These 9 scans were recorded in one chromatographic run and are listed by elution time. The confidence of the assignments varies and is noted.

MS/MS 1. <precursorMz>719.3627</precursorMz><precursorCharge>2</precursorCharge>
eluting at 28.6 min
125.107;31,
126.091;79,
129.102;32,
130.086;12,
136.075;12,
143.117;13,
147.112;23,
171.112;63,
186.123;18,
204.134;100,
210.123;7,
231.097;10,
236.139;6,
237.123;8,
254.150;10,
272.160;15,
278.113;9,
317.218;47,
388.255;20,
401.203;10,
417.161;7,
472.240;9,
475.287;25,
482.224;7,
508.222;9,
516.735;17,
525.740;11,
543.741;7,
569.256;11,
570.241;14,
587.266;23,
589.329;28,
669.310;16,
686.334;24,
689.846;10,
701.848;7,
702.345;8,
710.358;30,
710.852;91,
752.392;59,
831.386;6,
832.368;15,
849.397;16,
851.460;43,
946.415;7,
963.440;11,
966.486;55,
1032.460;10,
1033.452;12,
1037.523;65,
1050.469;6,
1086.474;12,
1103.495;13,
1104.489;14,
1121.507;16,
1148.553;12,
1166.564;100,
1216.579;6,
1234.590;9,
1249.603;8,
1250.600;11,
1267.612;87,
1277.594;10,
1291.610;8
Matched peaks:
ion	m/z
y1-H2O	129.102
y1-NH3	130.086
imm Y	136.075
a1	143.117
y1	147.112
b1	171.112
y2-H2O	186.123
y2	204.134
int(TE)	231.097
b2-H2O	254.150
b2	272.160
int(YN)	278.113
y3	317.218
y4	388.255
b3	401.203
int(TEAD)	417.161
b4	472.240
y5	475.287
b8++	482.224
b9-H2O++	516.735
b9++	525.740
b5-H2O	569.256
b5-NH3	570.241
b5	587.266
y6	589.329
b6-NH3	669.310
b6	686.334
prec-H2O++	710.358
prec-NH3++	710.852
y7	752.392
b7-H2O	831.386
b7-NH3	832.368
b7	849.397
y8	851.460
b8-NH3	946.415
b8	963.440
y9	966.486
b9-H2O	1032.460
b9-NH3	1033.452
y10	1037.523
b9	1050.469
b10-H2O	1103.495
b10-NH3	1104.489
b10	1121.507
y11-H2O	1148.553
y11	1166.564
b11-H2O	1216.579
b11	1234.590
y12-H2O	1249.603
y12-H2O 13C	1250.600
y12	1267.612
b12	1291.610
Sequence: (+42.01)-KTEADVYNSALGK - high, 90%
Explained intensity: 87%
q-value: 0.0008

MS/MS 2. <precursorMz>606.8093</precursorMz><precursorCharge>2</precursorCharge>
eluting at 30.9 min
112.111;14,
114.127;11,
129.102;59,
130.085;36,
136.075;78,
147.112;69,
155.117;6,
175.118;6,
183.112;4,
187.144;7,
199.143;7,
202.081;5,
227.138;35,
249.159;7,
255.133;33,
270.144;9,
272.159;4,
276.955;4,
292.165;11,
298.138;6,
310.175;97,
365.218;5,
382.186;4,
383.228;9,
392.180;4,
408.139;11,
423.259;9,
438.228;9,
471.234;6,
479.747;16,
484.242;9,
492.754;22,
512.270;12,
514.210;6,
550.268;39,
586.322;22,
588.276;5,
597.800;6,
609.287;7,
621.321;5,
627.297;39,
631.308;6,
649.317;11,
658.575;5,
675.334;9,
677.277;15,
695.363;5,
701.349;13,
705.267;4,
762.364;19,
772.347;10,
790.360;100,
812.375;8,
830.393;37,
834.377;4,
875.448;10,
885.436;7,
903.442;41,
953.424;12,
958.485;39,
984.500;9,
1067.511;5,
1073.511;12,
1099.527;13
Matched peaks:
ion	m/z
a1	112.111
y1-H2O	129.102
y1-NH3	130.085
imm Y	136.075
y1	147.112
a2	227.138
b2	255.133
y2-H2O	292.165
y2	310.175
b3-H2O	365.218
b3	383.228
int(DYI)	392.180
int(EDY)	408.139
y3	423.259
y7-NH3++	471.234
y7++	479.747
b4	512.270
y4	586.322
prec-H2O++	597.800
b5-H2O	609.287
b5	627.297
y5	701.349
a6	762.364
b6-H2O	772.347
b6	790.360
y6-H2O	812.375
y6	830.393
a7	875.448
b7-H2O	885.436
b7	903.442
y7	958.485
y8	1073.511
Sequence: (+26.02)-IDKEDYIYK - low, 60%

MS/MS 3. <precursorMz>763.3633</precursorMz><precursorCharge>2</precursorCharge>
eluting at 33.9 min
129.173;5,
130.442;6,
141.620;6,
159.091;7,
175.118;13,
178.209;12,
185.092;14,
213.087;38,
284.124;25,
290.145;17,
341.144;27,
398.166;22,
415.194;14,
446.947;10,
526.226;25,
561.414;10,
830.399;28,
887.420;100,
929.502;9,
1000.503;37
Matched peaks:
ion	m/z
y1	175.118
a2	185.092
b2	213.087
b3	284.124
y2	290.145
b4	341.144
b5	398.166
b6	526.226
y7	830.399
y8	887.420
y9	1000.503
Sequence: (+26.02)-ADAGGQIGPNLTDDR - high, 90%
Explained intensity: 81%
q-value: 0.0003

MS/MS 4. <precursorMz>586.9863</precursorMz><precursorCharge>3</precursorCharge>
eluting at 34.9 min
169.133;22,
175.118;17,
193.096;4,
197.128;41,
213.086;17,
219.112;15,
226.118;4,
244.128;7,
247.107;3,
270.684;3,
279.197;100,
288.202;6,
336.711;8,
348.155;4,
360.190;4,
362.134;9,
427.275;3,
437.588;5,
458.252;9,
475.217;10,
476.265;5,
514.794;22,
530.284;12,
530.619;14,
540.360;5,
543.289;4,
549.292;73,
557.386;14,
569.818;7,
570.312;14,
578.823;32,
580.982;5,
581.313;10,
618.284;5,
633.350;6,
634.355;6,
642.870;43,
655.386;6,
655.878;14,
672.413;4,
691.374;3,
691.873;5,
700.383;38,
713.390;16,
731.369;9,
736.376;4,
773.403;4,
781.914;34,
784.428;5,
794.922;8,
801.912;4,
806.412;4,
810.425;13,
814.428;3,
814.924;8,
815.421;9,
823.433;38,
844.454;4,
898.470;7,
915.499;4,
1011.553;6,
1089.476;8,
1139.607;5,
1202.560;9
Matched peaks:
ion	m/z
a2	169.133
y1	175.118
b2	197.128
int(DK)	244.128
y4-NH3++	270.684
y4++	279.197
y2	288.202
y5++	336.711
b3	360.190
y3-NH3	427.275
y7++	458.252
b4	475.217
y8++	514.794
y4-NH3	540.360
y4	557.386
y9-H2O++	569.818
y9-NH3++	570.312
y9++	578.823
prec-H2O+++	580.982
prec-NH3+++	581.313
y10-NH3++	634.355
y10++	642.870
y5-NH3	655.386
y5	672.413
y11-H2O++	691.374
y11-NH3++	691.873
y11++	700.383
b6	731.369
b12++	736.376
y12-NH3++	773.403
y12++	781.914
y6-NH3	784.428
y13-NH3++	801.912
y13++	810.425
b7	844.454
y7-NH3	898.470
y7	915.499
y8-NH3	1011.553
y9-NH3	1139.607
b10	1202.560
Sequence: (+26.02)-LGYDKQLNEDLRIR - high, 85%
Explained intensity: 66%
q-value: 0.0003

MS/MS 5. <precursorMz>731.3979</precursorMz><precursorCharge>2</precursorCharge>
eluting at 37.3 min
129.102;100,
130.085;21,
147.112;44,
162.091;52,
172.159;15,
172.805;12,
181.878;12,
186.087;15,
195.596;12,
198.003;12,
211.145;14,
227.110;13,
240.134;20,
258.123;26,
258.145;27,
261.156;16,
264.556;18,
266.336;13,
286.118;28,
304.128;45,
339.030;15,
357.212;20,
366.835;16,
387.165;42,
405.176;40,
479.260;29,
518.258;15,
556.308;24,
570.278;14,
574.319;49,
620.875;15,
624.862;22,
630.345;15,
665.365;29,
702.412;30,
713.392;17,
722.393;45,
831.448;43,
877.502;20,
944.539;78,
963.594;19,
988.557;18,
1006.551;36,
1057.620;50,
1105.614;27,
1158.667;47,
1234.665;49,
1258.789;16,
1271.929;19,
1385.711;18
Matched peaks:
ion	m/z
y1-H2O	129.102
y1-NH3	130.085
y1	147.112
a1	162.091
int(GQ)	186.087
y2-H2O	258.145
b2-H2O	286.118
b2	304.128
b3-H2O	387.165
b3	405.176
b4	518.258
y5-H2O	556.308
y5	574.319
y6	702.412
prec-H2O++	722.393
y7	831.448
y8	944.539
y9	1057.620
y10	1158.667
Sequence: (+42.01)-FNTLLEKGQIEK - high, 85%
Explained intensity: 57%
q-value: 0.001

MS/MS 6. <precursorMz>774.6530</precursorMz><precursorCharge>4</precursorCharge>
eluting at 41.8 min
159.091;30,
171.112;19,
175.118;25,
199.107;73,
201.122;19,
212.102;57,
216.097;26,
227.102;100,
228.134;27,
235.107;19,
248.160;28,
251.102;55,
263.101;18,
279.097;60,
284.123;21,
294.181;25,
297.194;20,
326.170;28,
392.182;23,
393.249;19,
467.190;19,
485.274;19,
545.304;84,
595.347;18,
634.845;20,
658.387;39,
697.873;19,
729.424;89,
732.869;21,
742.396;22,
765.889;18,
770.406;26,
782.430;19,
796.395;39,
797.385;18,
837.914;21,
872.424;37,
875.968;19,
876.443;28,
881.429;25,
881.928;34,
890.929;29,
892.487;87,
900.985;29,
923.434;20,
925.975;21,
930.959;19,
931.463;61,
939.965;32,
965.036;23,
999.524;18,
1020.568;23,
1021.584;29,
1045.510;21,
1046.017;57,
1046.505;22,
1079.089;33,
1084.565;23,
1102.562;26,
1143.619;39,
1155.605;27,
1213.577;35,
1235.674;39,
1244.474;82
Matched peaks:
ion	m/z
y1	175.118
b2	201.122
y5	545.304
y6	658.387
y7	729.424
b14++	796.395
b15-H2O++	837.914
b16-H2O++	881.429
b16-H2O++ 13C	881.928
y8	892.487
b17-H2O++	930.959
b17-H2O++ 13C	931.463
b17++	939.965
b19++	1045.510
b19++ 13C	1046.017
b11	1213.577
Sequence: ISDRGQVEVNDHLQTSVPNIYAIGDVVR at M+1 - high, 90%
Explained intensity: 32%
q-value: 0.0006

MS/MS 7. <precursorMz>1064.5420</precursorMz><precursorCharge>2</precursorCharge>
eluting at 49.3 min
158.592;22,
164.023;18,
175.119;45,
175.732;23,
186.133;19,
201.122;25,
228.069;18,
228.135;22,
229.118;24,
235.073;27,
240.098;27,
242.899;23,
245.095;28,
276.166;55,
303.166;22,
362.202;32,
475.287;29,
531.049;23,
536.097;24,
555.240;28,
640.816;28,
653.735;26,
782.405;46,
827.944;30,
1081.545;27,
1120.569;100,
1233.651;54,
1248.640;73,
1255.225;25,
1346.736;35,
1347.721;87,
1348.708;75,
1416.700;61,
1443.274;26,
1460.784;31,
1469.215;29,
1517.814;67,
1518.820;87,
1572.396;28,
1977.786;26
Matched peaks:
ion	m/z
y1	175.119
a2	201.122
b2	229.118
y13++	827.944
y9	1248.640
y10	1347.721
y11	1460.784
y12	1517.814
y12 13C	1518.820
Sequence: EVPM(+15.99)HGIVYQMYYLVLR at M+1 - high, 85%
Explained intensity: 31%
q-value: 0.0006

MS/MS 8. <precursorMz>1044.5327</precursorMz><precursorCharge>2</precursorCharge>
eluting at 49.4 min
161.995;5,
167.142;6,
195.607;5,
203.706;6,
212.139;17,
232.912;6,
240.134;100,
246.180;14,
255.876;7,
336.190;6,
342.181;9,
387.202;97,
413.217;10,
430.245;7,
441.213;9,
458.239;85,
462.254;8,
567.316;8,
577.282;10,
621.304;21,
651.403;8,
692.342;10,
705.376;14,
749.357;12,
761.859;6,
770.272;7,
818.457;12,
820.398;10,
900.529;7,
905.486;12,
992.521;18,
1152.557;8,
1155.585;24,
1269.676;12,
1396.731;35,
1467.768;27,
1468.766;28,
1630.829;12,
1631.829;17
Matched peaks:
ion	m/z
a2	212.139
b2	240.134
y2	246.180
b3	387.202
a4	430.245
b4-NH3	441.213
b4	458.239
y4	462.254
y5	577.282
b5	621.304
b6	692.342
y6	705.376
b7	749.357
y7	818.457
b8	820.398
y8	905.486
y9	992.521
y10	1155.585
y13	1396.731
y14	1467.768
y14 13C	1468.766
y15	1630.829
y15 13C	1631.829
Sequence: (+26.02)-VNFAYAGALYSSIKDSEVK - high, 90%
Explained intensity: 84%
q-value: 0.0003

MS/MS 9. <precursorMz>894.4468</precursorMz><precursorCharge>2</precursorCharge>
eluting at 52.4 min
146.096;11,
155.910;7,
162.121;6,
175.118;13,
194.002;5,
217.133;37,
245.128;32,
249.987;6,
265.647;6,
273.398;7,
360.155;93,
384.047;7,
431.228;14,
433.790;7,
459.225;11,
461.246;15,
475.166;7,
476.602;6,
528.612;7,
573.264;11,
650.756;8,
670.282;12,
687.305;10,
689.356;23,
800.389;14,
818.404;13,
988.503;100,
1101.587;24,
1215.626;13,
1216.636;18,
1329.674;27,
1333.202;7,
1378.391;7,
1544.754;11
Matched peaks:
ion	m/z
a1	146.096
y1	175.118
a2	217.133
b2	245.128
b3	360.155
a4	431.228
b4	459.225
y4	461.246
b5	573.264
b6-NH3	670.282
b6	687.305
y6	689.356
b7	800.389
y7	818.404
y9	988.503
y10	1101.587
y11	1215.626
y11 13C	1216.636
y12	1329.674
Sequence: (+26.02)-FADVNNIGLEVETNAR - moderate, 75%

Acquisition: Sample origin: Flavobacterium johnsoniae UW101. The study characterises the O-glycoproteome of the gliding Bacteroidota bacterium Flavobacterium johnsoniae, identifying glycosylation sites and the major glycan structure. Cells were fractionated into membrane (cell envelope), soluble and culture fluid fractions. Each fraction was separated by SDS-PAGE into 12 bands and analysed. Cells fractionated into membrane, soluble and culture fluid; SDS-PAGE, 12 gel bands excised, in-gel trypsin digestion; label-free LC-MS/MS on Orbitrap Fusion Lumos. Protease used: trypsin. The mass spectrometer used for acquisition was Orbitrap Fusion Lumos.